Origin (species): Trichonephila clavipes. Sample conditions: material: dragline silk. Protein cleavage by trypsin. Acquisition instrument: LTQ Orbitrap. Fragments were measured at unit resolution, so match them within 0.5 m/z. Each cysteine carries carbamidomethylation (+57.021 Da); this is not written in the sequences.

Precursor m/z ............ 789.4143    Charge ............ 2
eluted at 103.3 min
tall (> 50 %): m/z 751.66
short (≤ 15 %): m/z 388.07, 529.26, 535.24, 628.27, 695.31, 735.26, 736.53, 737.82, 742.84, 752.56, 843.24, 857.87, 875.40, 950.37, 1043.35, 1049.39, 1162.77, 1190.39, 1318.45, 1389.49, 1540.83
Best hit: QSAEIVSQSIFQAIG
Match probability: 99%
Mods: none | Elemental formula: C69H112N18O24 | Share of listed intensity explained: 28% | Bonds covered: 7 of 14 | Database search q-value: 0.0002 | Measured neutral mass: 1576.814 Da | Residues the ladder does not order: Q1-I5, S7-Q8, S9-I10, I14-G15
Peak assignments: y5+ at 535.24, y7+ at 735.26, y9+ at 950.37, y10+ at 1049.39, b5+ at 529.26, b6+ at 628.27, b8+ at 843.24, b10+ at 1043.35, b11+ at 1190.39, b12+ at 1318.45, b13+ at 1389.49